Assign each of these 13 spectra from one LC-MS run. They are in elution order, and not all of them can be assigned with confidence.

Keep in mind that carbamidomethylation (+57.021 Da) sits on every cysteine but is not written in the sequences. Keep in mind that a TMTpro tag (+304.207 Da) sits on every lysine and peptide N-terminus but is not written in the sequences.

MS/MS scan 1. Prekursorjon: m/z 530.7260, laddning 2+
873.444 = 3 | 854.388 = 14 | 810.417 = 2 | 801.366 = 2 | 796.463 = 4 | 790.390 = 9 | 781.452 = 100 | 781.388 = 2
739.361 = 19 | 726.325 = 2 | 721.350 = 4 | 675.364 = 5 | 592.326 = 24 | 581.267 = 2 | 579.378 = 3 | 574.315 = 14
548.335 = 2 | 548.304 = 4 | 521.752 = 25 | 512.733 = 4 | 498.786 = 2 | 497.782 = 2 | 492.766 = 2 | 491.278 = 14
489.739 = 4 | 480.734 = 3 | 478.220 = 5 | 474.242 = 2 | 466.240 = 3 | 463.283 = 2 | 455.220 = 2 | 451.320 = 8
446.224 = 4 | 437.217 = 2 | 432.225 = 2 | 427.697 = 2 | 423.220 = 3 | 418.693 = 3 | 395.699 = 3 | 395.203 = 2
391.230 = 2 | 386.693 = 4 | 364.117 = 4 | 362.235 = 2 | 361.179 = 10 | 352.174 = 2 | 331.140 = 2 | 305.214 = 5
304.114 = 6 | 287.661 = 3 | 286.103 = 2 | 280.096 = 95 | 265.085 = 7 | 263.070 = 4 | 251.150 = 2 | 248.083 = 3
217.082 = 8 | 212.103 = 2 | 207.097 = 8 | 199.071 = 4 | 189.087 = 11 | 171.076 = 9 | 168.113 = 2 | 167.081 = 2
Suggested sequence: unidentified
Observed mass: 1059.437 Da

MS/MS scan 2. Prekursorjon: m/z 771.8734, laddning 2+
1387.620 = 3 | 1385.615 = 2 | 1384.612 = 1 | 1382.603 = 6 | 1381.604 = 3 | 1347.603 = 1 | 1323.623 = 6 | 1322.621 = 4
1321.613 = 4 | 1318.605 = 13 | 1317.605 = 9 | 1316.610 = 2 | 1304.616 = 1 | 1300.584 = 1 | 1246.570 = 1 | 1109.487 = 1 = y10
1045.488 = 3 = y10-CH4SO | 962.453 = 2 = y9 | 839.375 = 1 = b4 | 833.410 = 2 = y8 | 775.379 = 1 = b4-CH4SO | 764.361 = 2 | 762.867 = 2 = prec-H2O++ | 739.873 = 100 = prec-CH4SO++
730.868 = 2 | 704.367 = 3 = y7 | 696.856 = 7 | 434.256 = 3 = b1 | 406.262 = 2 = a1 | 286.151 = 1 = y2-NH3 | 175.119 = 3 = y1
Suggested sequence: EM(ox)EEATASAQR
Reliability: probable, 90%
Modifications: oxidation on M2 | Calculated monoisotopic mass: 1541.7316 Da | Matched intensity: 65% | Species: Mus musculus | Observed mass: 1541.732 Da | Stretches of unproven order: A5-Q10

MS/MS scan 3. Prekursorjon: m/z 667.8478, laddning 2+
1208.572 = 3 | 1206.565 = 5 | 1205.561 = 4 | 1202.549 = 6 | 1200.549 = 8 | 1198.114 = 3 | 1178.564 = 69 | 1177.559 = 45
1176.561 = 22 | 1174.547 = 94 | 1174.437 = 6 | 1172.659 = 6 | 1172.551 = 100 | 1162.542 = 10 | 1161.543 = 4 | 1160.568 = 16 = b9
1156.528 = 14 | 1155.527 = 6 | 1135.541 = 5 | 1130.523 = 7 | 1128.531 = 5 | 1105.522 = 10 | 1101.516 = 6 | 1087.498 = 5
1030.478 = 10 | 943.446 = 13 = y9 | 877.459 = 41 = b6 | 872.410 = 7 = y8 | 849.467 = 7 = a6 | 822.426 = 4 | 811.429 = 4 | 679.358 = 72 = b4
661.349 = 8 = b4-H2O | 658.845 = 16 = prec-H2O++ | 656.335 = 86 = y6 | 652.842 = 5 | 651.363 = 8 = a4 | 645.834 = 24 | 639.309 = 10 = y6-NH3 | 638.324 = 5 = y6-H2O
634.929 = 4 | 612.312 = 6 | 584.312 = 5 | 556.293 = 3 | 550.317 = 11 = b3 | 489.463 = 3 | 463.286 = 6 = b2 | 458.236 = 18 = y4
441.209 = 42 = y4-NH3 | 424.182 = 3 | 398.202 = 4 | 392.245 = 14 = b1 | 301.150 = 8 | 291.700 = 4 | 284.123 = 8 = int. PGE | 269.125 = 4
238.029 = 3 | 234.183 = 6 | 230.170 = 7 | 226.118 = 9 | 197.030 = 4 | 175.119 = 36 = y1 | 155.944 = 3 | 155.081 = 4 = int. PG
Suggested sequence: SASEPTPGER
Reliability: probable, 85%
Modifications: only the fixed ones | Calculated monoisotopic mass: 1333.6798 Da | Matched intensity: 43% | Species: Mus musculus | Observed mass: 1333.681 Da | Stretches of unproven order: P5-T6, P7-E9

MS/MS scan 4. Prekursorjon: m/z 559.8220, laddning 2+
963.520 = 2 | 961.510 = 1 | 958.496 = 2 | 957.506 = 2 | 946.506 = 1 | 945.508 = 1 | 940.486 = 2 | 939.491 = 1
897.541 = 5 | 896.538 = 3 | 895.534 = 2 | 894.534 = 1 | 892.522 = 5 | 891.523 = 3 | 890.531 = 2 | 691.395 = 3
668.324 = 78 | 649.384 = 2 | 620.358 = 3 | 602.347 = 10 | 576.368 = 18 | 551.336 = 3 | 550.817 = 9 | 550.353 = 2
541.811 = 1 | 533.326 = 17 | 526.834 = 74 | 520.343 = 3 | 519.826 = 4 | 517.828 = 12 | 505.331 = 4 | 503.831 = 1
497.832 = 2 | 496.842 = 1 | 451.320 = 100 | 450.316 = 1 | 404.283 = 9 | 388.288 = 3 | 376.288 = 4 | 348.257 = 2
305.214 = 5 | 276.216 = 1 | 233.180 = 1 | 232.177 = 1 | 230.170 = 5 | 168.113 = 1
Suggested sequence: no reliable match
Observed mass: 1117.629 Da

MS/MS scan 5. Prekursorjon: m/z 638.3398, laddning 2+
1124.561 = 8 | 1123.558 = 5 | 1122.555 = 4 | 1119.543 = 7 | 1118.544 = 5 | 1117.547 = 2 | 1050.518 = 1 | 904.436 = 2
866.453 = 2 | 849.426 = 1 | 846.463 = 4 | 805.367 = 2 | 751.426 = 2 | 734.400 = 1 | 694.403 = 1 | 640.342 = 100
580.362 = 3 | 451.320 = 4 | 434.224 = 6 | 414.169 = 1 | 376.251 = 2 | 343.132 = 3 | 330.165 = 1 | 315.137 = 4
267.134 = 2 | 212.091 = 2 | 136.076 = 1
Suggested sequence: unidentified
Observed mass: 1274.665 Da

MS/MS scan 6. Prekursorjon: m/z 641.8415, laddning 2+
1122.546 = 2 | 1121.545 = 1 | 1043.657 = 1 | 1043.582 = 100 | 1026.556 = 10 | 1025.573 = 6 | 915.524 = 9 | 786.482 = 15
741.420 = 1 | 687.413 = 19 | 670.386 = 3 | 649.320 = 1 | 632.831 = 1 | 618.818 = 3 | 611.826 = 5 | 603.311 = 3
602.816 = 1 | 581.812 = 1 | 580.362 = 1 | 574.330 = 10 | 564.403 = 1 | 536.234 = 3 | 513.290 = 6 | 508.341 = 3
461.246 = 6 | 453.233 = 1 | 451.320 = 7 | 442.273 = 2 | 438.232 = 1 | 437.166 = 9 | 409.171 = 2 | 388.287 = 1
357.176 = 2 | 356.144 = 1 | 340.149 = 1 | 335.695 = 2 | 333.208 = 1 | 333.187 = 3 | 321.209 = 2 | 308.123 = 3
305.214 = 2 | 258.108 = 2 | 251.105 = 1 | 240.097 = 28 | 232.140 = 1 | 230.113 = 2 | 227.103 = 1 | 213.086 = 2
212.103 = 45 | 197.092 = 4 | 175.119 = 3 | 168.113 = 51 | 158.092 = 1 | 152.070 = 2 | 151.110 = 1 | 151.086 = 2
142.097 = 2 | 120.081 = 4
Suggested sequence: unassigned
Observed mass: 1281.668 Da

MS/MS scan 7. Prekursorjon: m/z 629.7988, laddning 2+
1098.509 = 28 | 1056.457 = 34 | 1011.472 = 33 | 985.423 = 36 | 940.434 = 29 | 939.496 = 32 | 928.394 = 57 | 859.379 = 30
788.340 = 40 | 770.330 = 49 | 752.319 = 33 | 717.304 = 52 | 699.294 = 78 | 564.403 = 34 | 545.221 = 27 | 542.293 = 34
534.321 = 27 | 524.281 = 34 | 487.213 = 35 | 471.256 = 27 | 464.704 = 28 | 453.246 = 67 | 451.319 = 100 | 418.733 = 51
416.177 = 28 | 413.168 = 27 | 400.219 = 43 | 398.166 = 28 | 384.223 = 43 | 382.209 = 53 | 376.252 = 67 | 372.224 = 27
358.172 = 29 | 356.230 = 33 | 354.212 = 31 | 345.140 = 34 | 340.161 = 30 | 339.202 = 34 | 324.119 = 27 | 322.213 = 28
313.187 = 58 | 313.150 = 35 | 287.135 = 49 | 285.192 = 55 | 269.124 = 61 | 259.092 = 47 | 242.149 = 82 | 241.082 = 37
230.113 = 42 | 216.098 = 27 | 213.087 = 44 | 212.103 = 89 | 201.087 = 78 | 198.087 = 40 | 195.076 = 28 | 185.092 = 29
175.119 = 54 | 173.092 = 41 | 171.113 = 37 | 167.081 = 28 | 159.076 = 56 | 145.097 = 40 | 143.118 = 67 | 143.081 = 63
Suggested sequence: no peptide assigned
Observed mass: 1257.583 Da

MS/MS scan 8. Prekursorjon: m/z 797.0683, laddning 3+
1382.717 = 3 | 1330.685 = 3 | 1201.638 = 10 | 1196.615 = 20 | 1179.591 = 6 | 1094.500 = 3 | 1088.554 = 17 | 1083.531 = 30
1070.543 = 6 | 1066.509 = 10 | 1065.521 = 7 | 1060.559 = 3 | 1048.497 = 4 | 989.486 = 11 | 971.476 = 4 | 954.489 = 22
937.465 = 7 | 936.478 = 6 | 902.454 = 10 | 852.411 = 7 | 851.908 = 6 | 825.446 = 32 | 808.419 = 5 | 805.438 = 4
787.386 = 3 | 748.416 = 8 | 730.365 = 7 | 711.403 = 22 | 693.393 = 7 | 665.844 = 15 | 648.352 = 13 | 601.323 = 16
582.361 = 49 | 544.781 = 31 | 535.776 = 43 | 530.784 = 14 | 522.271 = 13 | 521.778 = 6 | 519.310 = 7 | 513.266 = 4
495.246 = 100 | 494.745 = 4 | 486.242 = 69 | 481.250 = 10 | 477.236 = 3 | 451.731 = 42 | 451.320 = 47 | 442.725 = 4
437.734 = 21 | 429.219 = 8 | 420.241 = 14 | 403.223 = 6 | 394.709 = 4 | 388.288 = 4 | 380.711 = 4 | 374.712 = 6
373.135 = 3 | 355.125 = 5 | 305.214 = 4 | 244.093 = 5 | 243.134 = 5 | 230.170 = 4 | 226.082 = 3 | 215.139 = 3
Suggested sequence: no peptide assigned
Observed mass: 2388.183 Da

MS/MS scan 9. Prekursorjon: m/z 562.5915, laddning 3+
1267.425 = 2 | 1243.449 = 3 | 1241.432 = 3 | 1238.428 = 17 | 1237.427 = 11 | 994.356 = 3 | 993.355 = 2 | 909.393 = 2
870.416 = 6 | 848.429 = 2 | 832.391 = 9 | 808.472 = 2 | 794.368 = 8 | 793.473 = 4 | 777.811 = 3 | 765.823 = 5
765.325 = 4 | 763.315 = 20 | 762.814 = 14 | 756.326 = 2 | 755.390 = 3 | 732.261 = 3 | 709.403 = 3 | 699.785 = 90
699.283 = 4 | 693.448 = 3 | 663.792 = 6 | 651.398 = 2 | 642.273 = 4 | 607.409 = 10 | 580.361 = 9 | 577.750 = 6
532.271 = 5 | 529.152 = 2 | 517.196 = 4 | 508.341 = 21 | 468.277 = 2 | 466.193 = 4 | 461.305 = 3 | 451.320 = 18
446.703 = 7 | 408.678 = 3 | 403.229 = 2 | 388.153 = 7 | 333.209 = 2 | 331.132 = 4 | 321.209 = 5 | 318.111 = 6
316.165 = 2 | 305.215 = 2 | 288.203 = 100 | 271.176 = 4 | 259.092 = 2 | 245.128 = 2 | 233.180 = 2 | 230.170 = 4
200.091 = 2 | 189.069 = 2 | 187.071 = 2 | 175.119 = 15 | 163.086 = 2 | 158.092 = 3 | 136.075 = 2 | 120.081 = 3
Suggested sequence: no peptide assigned
Observed mass: 1684.753 Da

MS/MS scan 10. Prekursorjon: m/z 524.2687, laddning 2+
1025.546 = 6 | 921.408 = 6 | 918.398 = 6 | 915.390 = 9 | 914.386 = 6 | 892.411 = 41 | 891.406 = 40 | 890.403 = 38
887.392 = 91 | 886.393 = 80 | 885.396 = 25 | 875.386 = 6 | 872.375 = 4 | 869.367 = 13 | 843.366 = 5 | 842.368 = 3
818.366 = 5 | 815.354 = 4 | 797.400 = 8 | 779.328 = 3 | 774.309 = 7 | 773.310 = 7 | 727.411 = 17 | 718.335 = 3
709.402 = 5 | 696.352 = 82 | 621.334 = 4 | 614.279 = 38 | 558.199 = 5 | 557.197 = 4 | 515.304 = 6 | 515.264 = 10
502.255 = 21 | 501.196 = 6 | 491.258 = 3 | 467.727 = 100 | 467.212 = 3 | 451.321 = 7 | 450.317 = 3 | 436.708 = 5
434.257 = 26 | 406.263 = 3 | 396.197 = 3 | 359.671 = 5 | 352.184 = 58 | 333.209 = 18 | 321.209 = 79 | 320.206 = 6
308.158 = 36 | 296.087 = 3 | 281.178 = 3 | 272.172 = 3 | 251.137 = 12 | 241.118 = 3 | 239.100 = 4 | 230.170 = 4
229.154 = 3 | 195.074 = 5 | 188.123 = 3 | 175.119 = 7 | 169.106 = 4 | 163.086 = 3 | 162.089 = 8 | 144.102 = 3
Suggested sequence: no confident match
Observed mass: 1046.523 Da

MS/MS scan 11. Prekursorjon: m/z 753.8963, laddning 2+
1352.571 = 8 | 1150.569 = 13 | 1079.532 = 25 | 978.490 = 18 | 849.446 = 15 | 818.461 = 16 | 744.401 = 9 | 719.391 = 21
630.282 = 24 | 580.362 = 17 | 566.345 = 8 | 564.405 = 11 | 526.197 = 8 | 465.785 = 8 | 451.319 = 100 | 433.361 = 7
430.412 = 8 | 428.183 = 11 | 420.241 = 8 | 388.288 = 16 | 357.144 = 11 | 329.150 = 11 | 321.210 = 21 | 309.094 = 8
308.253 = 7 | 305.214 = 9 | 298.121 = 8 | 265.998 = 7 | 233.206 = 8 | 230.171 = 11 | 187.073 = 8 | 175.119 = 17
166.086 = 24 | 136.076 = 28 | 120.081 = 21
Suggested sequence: unknown
Observed mass: 1505.778 Da

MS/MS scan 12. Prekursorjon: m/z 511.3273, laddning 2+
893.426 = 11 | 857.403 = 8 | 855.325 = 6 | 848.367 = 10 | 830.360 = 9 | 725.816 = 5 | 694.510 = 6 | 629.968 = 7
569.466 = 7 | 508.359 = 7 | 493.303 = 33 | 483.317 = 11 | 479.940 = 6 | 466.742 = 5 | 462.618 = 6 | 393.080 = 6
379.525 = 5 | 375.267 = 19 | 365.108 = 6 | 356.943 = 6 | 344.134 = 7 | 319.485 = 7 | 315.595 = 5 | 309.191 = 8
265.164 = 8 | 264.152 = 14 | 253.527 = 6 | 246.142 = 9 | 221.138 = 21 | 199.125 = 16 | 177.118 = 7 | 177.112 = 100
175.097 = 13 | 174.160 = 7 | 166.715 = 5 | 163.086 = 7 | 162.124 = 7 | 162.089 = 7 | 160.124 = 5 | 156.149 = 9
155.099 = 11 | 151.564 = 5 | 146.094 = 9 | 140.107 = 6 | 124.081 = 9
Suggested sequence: none found
Observed mass: 1020.640 Da

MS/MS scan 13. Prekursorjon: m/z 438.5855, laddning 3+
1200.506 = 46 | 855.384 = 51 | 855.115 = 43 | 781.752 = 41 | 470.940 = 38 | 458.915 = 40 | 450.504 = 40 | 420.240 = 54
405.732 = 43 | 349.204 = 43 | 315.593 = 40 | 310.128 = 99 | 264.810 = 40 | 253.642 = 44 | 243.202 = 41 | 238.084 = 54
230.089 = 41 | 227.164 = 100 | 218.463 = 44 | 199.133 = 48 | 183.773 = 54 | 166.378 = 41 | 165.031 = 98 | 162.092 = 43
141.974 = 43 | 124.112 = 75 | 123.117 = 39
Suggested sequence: not identified
Observed mass: 1312.735 Da

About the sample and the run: Species sampled: Mus musculus. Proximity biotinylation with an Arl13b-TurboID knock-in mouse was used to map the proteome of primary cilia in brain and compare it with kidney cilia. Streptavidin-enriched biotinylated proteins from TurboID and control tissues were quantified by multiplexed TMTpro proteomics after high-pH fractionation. Conditions of this sample: extract: streptavidin-enriched biotinylated proteins; fraction: fraction 1. Enzyme: trypsin. Fragmented using HCD.